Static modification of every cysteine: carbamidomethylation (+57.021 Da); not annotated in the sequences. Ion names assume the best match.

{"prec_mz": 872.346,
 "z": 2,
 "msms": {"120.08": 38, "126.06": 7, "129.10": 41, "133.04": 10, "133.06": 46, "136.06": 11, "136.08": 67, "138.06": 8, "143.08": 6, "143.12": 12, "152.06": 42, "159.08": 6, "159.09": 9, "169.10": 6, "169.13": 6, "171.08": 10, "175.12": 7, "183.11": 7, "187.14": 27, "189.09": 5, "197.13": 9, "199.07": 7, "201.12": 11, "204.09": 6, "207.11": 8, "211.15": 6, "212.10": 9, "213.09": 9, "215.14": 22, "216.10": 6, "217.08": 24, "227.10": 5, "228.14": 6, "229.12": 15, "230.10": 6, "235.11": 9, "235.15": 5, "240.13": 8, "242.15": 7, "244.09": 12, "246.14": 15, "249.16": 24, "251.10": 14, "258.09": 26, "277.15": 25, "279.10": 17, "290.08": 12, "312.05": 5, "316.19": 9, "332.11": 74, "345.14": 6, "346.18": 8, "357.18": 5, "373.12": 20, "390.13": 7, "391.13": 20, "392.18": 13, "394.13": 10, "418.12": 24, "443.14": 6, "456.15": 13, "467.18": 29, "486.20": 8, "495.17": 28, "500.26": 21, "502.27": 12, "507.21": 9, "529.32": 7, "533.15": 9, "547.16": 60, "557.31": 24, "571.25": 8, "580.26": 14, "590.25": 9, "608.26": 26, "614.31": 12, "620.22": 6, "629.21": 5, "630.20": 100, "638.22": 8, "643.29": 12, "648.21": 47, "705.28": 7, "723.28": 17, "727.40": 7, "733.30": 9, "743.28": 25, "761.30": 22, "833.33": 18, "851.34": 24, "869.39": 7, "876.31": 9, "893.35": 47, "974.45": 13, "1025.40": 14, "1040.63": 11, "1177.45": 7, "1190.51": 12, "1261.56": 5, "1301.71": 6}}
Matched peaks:
imm. C(cam)	133.04
y1	133.06
imm. Y	136.08
a2	189.09
b2-18	199.07
b2	217.08
y2-18	228.14
y2-17	229.12
y2	246.14
b3	332.11
internal-LDQ	357.18
internal-CET-18	373.12
internal-CET	391.13
internal-DYL	392.18
internal-PCC	418.12
a4	467.18
b4	495.17
internal-PCCE	547.16
a5	580.26
b5-18	590.25
b5	608.26
internal-PCCET	648.21
b6	723.28
internal-PCCETI	761.30
b7-18	833.33
b7	851.34
y7-17	876.31
y7	893.35
ID: TDDYLDQPCCETIN (99%)
PTMs: only the fixed ones; Explained intensity: 43%; Backbone bonds with an ion: 8 of 13; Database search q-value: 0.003; Protein: Rab GDP dissociation inhibitor beta (Gdi2, Q61598); Order taken from the database: T1-D2, P8-T12

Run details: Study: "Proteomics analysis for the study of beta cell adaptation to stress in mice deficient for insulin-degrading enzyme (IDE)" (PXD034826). This one is from Mus musculus. The protease here was trypsin. Recorded on timsTOF. Fragment peaks have been charge-reduced to 1+ wherever their charge could be determined.